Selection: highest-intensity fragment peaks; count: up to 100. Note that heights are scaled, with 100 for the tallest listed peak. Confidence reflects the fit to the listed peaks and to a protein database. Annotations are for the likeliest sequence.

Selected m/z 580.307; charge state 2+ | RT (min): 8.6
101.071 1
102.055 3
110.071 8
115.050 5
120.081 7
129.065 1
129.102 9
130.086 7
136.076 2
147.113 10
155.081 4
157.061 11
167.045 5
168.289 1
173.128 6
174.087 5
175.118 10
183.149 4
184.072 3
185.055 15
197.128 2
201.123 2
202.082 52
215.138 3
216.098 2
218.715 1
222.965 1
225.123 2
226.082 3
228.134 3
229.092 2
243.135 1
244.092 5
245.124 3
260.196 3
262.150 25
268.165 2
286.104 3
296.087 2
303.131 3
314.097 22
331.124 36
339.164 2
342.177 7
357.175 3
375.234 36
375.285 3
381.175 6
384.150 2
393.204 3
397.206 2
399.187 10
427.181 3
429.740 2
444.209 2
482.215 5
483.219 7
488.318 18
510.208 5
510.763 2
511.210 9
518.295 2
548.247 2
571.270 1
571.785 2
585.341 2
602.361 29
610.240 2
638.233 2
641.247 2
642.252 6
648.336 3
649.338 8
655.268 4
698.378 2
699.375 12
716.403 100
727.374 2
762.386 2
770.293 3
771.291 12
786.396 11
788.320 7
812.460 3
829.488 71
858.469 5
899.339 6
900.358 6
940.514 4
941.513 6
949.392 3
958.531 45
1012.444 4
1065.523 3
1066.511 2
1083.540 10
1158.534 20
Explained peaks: 175.118 -> y1, 262.150 -> y2, 375.234 -> y3, 488.318 -> y4, 602.361 -> y5, 716.403 -> y6, 829.488 -> y7, 958.531 -> y8, 202.082 -> b2, 331.124 -> b3, 444.209 -> b4, 245.124 -> y2-NH3, 699.375 -> y6-NH3, 812.460 -> y7-NH3, 940.514 -> y8-H2O, 184.072 -> b2-H2O, 185.055 -> b2-NH3, 314.097 -> b3-NH3, 427.181 -> b4-NH3, 655.268 -> b6-NH3, 174.087 -> a2, 303.131 -> a3, 173.128 -> internal IS-CO, 201.123 -> internal IS, 215.138 -> internal EL-CO, 216.098 -> internal NE-CO, 225.123 -> internal EL-H2O, 226.082 -> internal NE-H2O, 228.134 -> internal LN, 229.092 -> internal NN, 243.135 -> internal EL, 244.092 -> internal NE, 339.164 -> internal NEL-H2O, 342.177 -> internal LNN, 357.175 -> internal NEL, 102.055 -> imm(E)
Hits:
1) SNELNNIISR (very high)
PTMs: none; Theoretical neutral mass: 1158.5993 Da; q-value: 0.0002; Precursor neutral mass: 1158.599 Da

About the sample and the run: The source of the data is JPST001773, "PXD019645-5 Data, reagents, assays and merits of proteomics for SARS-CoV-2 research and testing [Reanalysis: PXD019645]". The proteins underwent trypsin digestion. The experiment used Orbitrap Fusion Lumos as its mass spectrometer.